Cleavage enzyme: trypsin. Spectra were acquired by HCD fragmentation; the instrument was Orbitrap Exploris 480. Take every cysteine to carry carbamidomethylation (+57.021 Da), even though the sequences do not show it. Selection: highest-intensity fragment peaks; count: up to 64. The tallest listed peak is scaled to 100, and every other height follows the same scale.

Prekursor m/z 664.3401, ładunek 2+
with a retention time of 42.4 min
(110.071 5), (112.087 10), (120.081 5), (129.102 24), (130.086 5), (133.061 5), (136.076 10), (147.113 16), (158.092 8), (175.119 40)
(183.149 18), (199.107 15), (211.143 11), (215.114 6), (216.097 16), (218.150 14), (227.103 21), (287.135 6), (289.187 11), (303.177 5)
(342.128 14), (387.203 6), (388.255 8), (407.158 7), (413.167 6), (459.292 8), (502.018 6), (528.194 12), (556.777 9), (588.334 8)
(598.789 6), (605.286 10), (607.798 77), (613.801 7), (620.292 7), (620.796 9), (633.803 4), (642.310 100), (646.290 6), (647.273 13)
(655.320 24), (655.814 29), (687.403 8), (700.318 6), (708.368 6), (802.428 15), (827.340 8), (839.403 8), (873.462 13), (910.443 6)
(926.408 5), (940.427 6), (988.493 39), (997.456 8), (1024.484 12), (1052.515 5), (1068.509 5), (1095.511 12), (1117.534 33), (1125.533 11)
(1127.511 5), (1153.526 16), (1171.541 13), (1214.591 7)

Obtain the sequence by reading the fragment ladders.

The 2+ precursor at m/z 664.3401 corresponds to a neutral mass of 1326.666 Da.

Starting from water plus a proton (19.018), the y series reads from the C-terminus:
y1 147.113: +128.095 = K
y2 218.150: +71.037 = A
y3 289.187: +71.037 = A
y4 388.255: +99.068 = V
y5 459.292: +71.037 = A
y6 588.334: +129.042 = E
y7 687.403: +99.069 = V
y8 802.428: +115.025 = D
y9 873.462: +71.034 = A
y10 988.493: +115.031 = D
y11 1117.534: +129.041 = E
y12 1214.591: +97.057 = P
Delta mass, final y ion to intact peptide (MH+): 113.08 = L/I

The b ladder begins at 1.007 (a proton) and is read from the N-terminus:
b2 211.143: +210.136 = a gap consistent with L/I + P
b? 940.427: +729.284 = an unresolved gap

matched_peptide = LPEDADVEAVAAK; calculated_mass = 1326.667 Da. Caveat: nothing in these steps tells L from I.

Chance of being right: 99%
Assignments: 129.102 [y1-H2O] | 130.086 [y1-NH3] | 147.113 [y1] | 183.149 [a2] | 211.143 [b2] | 218.150 [y2] | 289.187 [y3] | 342.128 [internal PED] | 388.255 [y4] | 413.167 [internal PEDA] | 459.292 [y5] | 528.194 [internal PEDAD] | 588.334 [y6] | 598.789 [y12-H2O^2] | 607.798 [y12^2] | 687.403 [y7] | 802.428 [y8] | 873.462 [y9] | 940.427 [b9] | 988.493 [y10] | 1117.534 [y11] | 1214.591 [y12]